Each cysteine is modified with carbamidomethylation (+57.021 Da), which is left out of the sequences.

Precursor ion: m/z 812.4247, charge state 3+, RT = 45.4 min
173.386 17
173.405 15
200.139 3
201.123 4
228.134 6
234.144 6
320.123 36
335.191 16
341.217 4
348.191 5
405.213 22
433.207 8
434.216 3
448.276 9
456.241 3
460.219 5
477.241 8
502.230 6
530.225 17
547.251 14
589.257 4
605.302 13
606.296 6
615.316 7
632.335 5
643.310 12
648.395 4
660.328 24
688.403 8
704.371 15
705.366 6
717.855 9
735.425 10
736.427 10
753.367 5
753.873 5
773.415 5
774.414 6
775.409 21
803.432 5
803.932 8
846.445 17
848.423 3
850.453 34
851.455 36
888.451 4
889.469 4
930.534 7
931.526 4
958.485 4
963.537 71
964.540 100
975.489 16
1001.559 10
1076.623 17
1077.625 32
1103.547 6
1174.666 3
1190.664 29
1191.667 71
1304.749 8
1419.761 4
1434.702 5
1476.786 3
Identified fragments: y4 (477.241); y5 (605.302); y6 (704.371); y7 (775.409); y8 (846.445); y9 (975.489); y10 (1103.547); y13 (1434.702); y13^2+ (717.855); y14^2+ (753.367); b3 (348.191); b6 (688.403); b8 (930.534); y4-17 (460.219); y12-18^2+ (660.328); y14^2+ isotope (753.873)
Best hit: LYALQVLEAPSFQQ[+0.9840]AAVQNSTR (98%)
Formula: C108H171N29O35; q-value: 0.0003; Protein: Penicillin-binding protein PbpB (pbpB1, A0A0D8FXR8); Protein positions: 32-53; Protein's organism: Ferrimicrobium acidiphilum; Stretches of unproven order: L1-A3, L4-V6, L7-E8, P10-F12, N19-R22

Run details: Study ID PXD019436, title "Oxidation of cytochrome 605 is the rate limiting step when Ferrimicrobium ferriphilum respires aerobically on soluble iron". Sample from Ferrimicrobium acidiphilum DSM 19497. Experimental condition: run type: fraction series; strain: DSM 19497; material: cells; fraction: basic reverse phase fraction 02. Digested with trypsin. Spectra were recorded on Orbitrap Fusion using HCD fragmentation.